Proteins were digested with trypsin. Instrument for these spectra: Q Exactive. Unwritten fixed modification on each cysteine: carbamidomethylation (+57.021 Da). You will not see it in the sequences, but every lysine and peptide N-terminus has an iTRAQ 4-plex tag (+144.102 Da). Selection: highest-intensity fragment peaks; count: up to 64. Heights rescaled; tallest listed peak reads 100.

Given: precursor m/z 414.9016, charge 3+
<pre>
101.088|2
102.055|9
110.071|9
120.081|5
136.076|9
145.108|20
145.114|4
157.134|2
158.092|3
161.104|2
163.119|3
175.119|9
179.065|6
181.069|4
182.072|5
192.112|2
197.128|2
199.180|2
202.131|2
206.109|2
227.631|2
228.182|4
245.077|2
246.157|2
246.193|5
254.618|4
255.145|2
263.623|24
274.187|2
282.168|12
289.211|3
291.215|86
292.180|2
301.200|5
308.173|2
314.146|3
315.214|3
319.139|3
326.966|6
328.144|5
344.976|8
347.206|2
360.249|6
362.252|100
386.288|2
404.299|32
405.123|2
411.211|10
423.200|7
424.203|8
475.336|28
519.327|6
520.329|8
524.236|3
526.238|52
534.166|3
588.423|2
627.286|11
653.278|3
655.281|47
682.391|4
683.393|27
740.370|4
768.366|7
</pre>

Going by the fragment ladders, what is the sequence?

The precursor, m/z 414.9016 with charge state 3+, has neutral mass 1241.683 Da.

The y ions, taken from the C-terminus, build up from water plus a proton (19.018):
y1 291.215: +272.197 = K(+144.10)
y2 362.252: +71.037 = A
y3 475.336: +113.084 = L/I
y4 588.423: +113.087 = L/I
Remaining mass between the last y ion and MH+: 654.27 = a gap of unknown composition

Stepping through the b ions from the N-terminus, beginning from a proton (1.007):
b1 282.168: +281.161 = H with the terminal +144.10
b2 411.211: +129.043 = E
b3 526.238: +115.027 = D
b4 655.281: +129.043 = E
b5 768.366: +113.085 = L/I
MH+ minus water minus the last b ion: 456.31 = a gap of unknown composition

The peptide HEDELLAK is the match, with a theoretical mass of 1241.686 Da. Note that the steps do not separate L from I.

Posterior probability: 99%
Annotated peaks: 291.215 is y1 | 362.252 is y2 | 475.336 is y3 | 588.423 is y4 | 282.168 is b1 | 411.211 is b2 | 206.109 is b2^2+ | 526.238 is b3 | 263.623 is b3^2+ | 655.281 is b4 | 328.144 is b4^2+ | 768.366 is b5 | 274.187 is y1-17 | 254.618 is b3-18^2+ | 319.139 is b4-18^2+ | 627.286 is a4 | 740.370 is a5 | 245.077 is int ED | 102.055 is Imm-E | 110.071 is Imm-H | 145.108 is intact tag